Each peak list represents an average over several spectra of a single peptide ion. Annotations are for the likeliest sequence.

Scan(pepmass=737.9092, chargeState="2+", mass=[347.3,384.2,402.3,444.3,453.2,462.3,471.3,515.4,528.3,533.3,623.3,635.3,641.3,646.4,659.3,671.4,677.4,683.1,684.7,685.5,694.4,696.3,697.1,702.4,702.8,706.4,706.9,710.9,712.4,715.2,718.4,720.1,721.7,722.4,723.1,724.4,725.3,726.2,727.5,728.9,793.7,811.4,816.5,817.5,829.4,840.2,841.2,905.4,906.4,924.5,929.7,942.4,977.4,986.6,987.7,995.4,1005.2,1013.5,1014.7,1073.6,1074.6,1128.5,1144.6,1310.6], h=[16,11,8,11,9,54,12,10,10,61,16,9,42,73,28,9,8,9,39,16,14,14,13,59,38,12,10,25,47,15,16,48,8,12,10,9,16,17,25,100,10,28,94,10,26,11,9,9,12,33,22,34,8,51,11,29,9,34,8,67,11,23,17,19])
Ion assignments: 347.3 is y3 | 462.3 is y4 | 533.3 is y5 | 646.4 is y6 | 816.5 is y8 | 929.7 is y9 | 986.6 is y10 | 1073.6 is y11 | 1144.6 is y12 | 702.4 is y15++ | 402.3 is b5 | 659.3 is b8 | 829.4 is b10 | 942.4 is b11 | 1013.5 is b12 | 1128.5 is b13 | 384.2 is b5-H2O | 471.3 is b6-H2O | 641.3 is b8-H2O | 712.4 is b9-H2O | 811.4 is b10-H2O | 924.5 is b11-H2O | 1310.6 is b15-H2O | 528.3 is b7-H2O or y11-H2O++ | 728.9 is prec-H2O++ | 817.5 is y8 iso1 | 987.7 is y10 iso1 | 1074.6 is y11 iso1
Rank 1: ASATASGIAVLADSIK - 99%
Calculated mass: 1473.8039 Da; Matched intensity: 65%; Taxon: Schizosaccharomyces pombe; Residues whose order the peaks leave open: S2-T4, A9-V10, S14-K16

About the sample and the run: Source organism: Schizosaccharomyces pombe. These are CID spectra. The fragment scans are low resolution (about ±0.5 m/z).